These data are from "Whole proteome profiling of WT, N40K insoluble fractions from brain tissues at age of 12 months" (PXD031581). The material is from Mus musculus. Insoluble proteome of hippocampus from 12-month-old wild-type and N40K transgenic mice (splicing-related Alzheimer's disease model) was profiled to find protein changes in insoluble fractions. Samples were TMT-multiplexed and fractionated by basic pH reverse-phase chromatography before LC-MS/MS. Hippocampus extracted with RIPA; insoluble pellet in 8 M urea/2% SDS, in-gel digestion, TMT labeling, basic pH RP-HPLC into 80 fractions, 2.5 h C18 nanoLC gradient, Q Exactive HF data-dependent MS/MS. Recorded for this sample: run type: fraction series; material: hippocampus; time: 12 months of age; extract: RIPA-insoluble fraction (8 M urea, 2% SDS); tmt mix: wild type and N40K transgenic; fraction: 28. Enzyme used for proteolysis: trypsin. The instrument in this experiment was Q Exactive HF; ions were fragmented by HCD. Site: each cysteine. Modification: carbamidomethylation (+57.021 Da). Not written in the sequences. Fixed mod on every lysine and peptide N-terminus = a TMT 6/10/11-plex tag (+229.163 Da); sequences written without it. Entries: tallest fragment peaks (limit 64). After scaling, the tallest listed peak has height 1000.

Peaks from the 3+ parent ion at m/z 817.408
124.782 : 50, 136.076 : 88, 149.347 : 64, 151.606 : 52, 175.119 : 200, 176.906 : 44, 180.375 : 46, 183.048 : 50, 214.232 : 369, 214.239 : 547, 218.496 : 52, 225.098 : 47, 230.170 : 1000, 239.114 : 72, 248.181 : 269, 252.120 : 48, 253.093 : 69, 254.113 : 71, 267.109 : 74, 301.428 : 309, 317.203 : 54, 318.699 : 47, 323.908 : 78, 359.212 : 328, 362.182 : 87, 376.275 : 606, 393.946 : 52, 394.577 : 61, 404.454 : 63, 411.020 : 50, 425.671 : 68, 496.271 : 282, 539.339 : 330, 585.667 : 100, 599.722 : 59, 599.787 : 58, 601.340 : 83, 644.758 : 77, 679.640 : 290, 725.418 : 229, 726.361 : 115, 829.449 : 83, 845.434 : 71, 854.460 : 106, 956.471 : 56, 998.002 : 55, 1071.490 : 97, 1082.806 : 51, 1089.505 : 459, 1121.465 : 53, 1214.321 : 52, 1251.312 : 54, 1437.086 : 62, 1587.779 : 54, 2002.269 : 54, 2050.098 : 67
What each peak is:
- 376.275: y1
- 539.339: y2
- 725.418: y3
- 854.460: y4
- 359.212: b1
- 496.271: b2
- 726.361: b4
- 1089.505: b7
- 956.471: b6-H2O
- 1071.490: b7-H2O
- 136.076: Y immonium
- 230.170: cleaved tag
Proposed peptides:
- EHTEFTDHELQEWYK: 99%
Chemical formula: C106[13C]8H162N24[15N]2O34; Explained intensity: 46%; Bond coverage: 8 of 14; Taxon: Mus musculus; Observed mass: 2449.202 Da; Order taken from the database: T3-E4, F5-D7, H8-Q11